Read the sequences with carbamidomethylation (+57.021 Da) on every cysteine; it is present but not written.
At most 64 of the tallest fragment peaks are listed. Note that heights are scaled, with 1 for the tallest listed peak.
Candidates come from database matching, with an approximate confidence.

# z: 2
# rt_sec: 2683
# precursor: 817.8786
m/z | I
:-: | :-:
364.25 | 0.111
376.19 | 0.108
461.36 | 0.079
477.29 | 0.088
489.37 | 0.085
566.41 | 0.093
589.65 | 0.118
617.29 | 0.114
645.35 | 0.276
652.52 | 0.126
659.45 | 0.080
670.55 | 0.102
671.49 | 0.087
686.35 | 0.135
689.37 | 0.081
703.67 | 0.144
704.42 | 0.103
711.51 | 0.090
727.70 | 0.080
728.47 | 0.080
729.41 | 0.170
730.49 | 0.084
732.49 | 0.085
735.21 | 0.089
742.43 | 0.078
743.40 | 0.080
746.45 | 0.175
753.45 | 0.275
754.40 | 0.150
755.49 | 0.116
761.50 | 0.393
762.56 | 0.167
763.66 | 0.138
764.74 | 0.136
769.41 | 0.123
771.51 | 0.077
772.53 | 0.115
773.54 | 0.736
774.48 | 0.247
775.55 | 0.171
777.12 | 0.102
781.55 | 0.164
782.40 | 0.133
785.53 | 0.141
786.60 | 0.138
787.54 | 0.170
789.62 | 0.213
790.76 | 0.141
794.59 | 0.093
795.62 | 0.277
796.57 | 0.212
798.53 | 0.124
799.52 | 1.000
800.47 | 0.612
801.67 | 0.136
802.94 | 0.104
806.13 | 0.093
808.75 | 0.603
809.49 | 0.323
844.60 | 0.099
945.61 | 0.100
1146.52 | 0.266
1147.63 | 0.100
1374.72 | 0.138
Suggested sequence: PYDISNTDYFFPR - very high, 99%
Elemental formula: C77H103N17O23
Error: +0.8 ppm
Share of listed intensity explained: 17%
Order not shown by the fragments: S5-N6, T7-D8, F10-R13
Peak annotations: 376.19: b3, 461.36: a4, 489.37: b4, 566.41: y4, 729.41: y5, 730.49: y5 13C, 769.41: y12(2+), 808.75: p-18(2+), 945.61: y7, 1146.52: y9, 1147.63: y9 13C, 1374.72: y11

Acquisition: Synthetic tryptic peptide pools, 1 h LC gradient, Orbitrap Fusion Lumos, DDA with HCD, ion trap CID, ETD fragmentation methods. Recorded for this sample: run type: standard; material: synthetic tryptic peptide pool. Fragmentation method: CID. Fragments were measured at unit resolution, so match them within 0.5 m/z. No biological sample was used; the peptides were synthesised.